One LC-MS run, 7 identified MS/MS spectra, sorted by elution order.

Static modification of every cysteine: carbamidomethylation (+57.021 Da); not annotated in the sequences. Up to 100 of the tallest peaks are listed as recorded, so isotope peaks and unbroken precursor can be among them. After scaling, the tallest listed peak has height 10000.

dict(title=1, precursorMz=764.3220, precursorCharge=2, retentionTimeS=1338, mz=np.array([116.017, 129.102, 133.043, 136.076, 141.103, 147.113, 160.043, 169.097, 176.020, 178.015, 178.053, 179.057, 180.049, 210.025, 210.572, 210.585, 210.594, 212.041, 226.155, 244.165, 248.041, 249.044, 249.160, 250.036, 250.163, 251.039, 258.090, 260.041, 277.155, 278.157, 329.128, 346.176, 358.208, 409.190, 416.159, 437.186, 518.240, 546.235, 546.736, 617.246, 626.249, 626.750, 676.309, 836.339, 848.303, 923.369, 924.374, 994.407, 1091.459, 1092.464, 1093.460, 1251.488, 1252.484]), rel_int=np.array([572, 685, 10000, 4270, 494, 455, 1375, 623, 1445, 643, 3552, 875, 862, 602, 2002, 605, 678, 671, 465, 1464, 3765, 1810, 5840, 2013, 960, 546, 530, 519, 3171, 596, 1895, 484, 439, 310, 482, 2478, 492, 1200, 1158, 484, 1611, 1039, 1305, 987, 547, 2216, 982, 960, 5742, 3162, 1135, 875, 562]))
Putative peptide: YLCPASCGTCNPK (99%)
Mods: only the fixed ones | Explained intensity: 71% | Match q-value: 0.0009
Identified fragments: [(129.102, "y1-18"), (133.043, "imm C(cam)"), (136.076, "imm Y"), (141.103, "internal PA-28"), (147.113, "y1"), (169.097, "internal PA"), (226.155, "y2-18"), (244.165, "y2"), (249.160, "a2"), (250.163, "a2 13C"), (258.090, "internal CP"), (277.155, "b2"), (278.157, "b2 13C"), (329.128, "internal CPA"), (358.208, "y3"), (409.190, "a3"), (416.159, "internal CPAS"), (437.186, "b3"), (518.240, "y4"), (546.235, "y10^2"), (546.736, "y10^2 13C"), (617.246, "y11-18^2"), (626.249, "y11^2"), (626.750, "y11^2 13C"), (676.309, "y6"), (836.339, "y7"), (923.369, "y8"), (924.374, "y8 13C"), (994.407, "y9"), (1091.459, "y10"), (1092.464, "y10 13C"), (1093.460, "y10 13C2"), (1251.488, "y11"), (1252.484, "y11 13C")]

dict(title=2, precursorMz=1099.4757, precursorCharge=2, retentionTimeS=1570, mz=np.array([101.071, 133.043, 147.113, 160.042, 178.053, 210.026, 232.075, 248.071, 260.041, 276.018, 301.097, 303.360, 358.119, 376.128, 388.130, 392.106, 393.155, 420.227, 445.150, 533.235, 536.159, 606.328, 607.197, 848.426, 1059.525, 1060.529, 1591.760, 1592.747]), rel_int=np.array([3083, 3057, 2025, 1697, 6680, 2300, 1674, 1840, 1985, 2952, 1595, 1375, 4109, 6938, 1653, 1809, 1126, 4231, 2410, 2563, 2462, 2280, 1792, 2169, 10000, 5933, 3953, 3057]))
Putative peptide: CSQCAPGSYQPNGGQSVCIK (90%)
Mods: only the fixed ones | Explained intensity: 67% | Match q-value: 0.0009
Identified fragments: [(101.071, "imm Q"), (133.043, "a1"), (147.113, "y1"), (232.075, "internal CA"), (248.071, "b2"), (358.119, "b3-18"), (376.128, "b3"), (420.227, "y3"), (533.235, "internal PGSYQ"), (536.159, "b4"), (606.328, "y5"), (607.197, "b5"), (848.426, "y8"), (1059.525, "y10"), (1060.529, "y10 13C"), (1591.760, "y15")]

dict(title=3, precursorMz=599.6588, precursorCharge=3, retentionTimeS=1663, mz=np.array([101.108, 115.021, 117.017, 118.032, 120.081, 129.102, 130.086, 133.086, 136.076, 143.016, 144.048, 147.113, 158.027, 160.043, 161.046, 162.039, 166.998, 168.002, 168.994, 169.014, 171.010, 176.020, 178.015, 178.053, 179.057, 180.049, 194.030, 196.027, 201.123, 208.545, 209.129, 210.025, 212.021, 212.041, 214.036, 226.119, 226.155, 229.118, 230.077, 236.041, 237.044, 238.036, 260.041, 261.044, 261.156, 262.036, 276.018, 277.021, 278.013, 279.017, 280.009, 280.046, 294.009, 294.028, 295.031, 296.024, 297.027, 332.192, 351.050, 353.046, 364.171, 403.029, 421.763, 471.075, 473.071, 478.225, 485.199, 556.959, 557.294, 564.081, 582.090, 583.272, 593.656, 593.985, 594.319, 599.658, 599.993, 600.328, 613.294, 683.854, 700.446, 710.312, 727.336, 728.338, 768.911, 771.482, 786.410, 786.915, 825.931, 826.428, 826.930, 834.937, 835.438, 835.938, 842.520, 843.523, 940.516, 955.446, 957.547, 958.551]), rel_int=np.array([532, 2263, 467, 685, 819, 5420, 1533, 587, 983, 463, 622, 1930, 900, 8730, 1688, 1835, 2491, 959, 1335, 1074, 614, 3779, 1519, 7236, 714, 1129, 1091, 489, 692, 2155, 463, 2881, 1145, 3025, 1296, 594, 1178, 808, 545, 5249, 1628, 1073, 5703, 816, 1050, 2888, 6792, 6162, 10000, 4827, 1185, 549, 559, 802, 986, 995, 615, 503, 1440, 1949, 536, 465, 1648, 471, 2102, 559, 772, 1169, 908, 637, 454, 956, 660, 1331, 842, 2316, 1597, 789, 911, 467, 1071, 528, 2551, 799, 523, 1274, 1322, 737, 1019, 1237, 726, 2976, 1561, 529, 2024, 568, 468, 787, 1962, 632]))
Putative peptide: KPGGSADNLDAALRVANK (99%)
Mods: none | Explained intensity: 31% | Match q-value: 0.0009
Identified fragments: [(101.108, "a1"), (129.102, "y1-18"), (130.086, "y1-17"), (133.086, "b3-18^2"), (147.113, "y1"), (209.129, "b2-17"), (226.155, "b2"), (261.156, "y2"), (332.192, "y3"), (364.171, "b8^2"), (421.763, "y8^2"), (478.225, "b10^2"), (485.199, "internal PGGSAD"), (556.959, "y17^3"), (557.294, "y17^3 13C"), (593.656, "prec-18^3"), (593.985, "prec-17^3"), (594.319, "prec-17^3 13C"), (599.658, "prec^3"), (599.993, "prec^3 13C"), (600.328, "prec^3 13C2"), (613.294, "b7"), (683.854, "b14^2"), (700.446, "y6"), (710.312, "b8-17"), (727.336, "b8"), (728.338, "b8 13C"), (768.911, "b16^2"), (771.482, "y7"), (786.410, "y16^2"), (786.915, "y16^2 13C"), (825.931, "b17^2"), (826.428, "y17-17^2"), (826.930, "y17-17^2 13C"), (834.937, "y17^2"), (835.438, "y17^2 13C"), (835.938, "y17^2 13C2"), (842.520, "y8"), (843.523, "y8 13C"), (940.516, "y9-17"), (955.446, "b10"), (957.547, "y9"), (958.551, "y9 13C")]

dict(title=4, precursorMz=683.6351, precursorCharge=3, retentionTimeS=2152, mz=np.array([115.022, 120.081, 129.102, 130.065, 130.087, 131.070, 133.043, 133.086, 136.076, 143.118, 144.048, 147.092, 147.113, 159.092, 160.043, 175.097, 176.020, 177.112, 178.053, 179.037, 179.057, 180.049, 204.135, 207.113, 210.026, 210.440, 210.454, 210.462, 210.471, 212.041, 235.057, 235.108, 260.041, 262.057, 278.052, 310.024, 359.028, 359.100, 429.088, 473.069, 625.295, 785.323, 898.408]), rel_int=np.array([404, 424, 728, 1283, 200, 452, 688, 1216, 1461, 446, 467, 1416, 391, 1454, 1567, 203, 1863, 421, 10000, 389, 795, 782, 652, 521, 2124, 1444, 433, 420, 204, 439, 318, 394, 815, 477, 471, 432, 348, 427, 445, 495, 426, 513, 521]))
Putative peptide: YAGLQASNWCLCGNSYGK (90%)
Mods: only the fixed ones | Explained intensity: 20% | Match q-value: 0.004
Identified fragments: [(129.102, "y1-18"), (130.087, "y1-17"), (133.043, "imm C(cam)"), (136.076, "imm Y"), (147.113, "y1"), (159.092, "imm W"), (204.135, "y2"), (207.113, "a2"), (235.108, "b2"), (625.295, "y6"), (785.323, "y7"), (898.408, "y8")]

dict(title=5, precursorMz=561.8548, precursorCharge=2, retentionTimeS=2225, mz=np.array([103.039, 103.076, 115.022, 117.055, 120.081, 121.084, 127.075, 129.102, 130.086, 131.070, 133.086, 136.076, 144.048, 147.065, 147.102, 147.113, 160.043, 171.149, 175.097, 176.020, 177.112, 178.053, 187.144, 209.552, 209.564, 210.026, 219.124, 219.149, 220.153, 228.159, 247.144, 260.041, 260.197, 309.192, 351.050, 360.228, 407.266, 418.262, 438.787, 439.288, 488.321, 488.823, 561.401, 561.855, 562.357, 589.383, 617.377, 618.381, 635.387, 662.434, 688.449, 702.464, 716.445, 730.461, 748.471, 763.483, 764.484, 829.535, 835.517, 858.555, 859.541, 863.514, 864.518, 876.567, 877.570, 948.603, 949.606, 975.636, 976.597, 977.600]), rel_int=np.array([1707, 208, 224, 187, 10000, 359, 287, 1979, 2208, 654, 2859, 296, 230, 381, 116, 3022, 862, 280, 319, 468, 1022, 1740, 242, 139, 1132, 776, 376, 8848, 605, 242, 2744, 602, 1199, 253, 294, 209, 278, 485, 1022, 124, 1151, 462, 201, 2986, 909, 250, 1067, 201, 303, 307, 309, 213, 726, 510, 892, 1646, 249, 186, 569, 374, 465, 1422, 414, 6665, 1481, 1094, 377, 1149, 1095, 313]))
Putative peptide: FVLTRVFLK (99%)
Mods: none | Explained intensity: 76% | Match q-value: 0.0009
Identified fragments: [(120.081, "imm F"), (121.084, "imm F 13C"), (129.102, "y1-18"), (130.086, "y1-17"), (147.113, "y1"), (219.149, "a2"), (220.153, "a2 13C"), (247.144, "b2"), (260.197, "y2"), (309.192, "b5^2"), (360.228, "b3"), (407.266, "y3"), (438.787, "y7^2"), (439.288, "y7^2 13C"), (488.321, "y8^2"), (488.823, "y8^2 13C"), (561.855, "prec^2"), (562.357, "prec^2 13C"), (589.383, "a5"), (617.377, "b5"), (618.381, "b5 13C"), (662.434, "y5"), (688.449, "a6"), (716.445, "b6"), (763.483, "y6"), (764.484, "y6 13C"), (835.517, "a7"), (858.555, "y7-18"), (859.541, "y7-17"), (863.514, "b7"), (864.518, "b7 13C"), (876.567, "y7"), (877.570, "y7 13C"), (948.603, "a8"), (949.606, "a8 13C"), (975.636, "y8"), (976.597, "b8"), (977.600, "b8 13C")]

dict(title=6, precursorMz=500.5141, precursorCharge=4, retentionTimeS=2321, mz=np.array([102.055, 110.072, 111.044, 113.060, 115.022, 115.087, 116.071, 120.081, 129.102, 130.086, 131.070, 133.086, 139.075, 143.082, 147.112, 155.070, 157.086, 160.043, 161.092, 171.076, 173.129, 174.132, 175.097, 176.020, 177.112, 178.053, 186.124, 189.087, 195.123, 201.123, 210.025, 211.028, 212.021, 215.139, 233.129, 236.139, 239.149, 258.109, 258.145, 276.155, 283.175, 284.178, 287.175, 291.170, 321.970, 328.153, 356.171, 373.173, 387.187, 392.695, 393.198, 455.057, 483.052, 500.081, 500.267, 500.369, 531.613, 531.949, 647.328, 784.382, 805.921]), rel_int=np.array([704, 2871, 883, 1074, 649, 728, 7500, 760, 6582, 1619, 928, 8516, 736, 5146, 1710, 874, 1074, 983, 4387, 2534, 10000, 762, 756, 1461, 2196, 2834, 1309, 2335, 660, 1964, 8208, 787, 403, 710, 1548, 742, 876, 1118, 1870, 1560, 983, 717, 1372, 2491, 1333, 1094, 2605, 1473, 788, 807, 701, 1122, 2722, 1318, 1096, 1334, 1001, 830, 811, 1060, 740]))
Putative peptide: STSLEGKIQTAVHEIEEK (90%)
Mods: none | Explained intensity: 27% | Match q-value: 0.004
Identified fragments: [(102.055, "imm E"), (110.072, "imm H"), (129.102, "y1-18"), (130.086, "y1-17"), (147.112, "y1"), (161.092, "a2"), (171.076, "b2-18"), (189.087, "b2"), (258.109, "b3-18"), (258.145, "y2-18"), (276.155, "y2"), (387.187, "y3-18"), (392.695, "y6^2"), (393.198, "y6^2 13C"), (647.328, "y5"), (784.382, "y6"), (805.921, "y14^2")]

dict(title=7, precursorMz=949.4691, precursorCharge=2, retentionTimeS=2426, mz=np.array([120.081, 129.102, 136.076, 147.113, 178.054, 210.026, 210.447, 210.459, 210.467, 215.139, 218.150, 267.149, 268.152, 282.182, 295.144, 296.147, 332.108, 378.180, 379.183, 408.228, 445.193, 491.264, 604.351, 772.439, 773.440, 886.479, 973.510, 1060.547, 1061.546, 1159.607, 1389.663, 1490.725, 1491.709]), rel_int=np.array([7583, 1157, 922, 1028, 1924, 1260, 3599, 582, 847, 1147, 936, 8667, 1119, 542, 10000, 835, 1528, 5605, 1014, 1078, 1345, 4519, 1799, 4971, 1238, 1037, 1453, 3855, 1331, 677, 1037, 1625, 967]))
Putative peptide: FFLTDDVSSNPALICAK (99%)
Mods: only the fixed ones | Explained intensity: 87% | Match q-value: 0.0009
Identified fragments: [(120.081, "imm F"), (129.102, "y1-18"), (147.113, "y1"), (215.139, "internal LT"), (218.150, "y2"), (267.149, "a2"), (268.152, "a2 13C"), (282.182, "internal PAL"), (295.144, "b2"), (296.147, "b2 13C"), (332.108, "internal TDD"), (378.180, "y3"), (379.183, "y3 13C"), (408.228, "b3"), (445.193, "internal LTDD"), (491.264, "y4"), (604.351, "y5"), (772.439, "y7"), (773.440, "y7 13C"), (886.479, "y8"), (973.510, "y9"), (1060.547, "y10"), (1061.546, "y10 13C"), (1159.607, "y11"), (1389.663, "y13"), (1490.725, "y14")]

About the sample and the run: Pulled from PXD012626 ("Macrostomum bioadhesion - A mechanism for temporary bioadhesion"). The origin of the sample is Macrostomum lignano. Digest: trypsin. MS instrument: Q Exactive | fragmentation: HCD.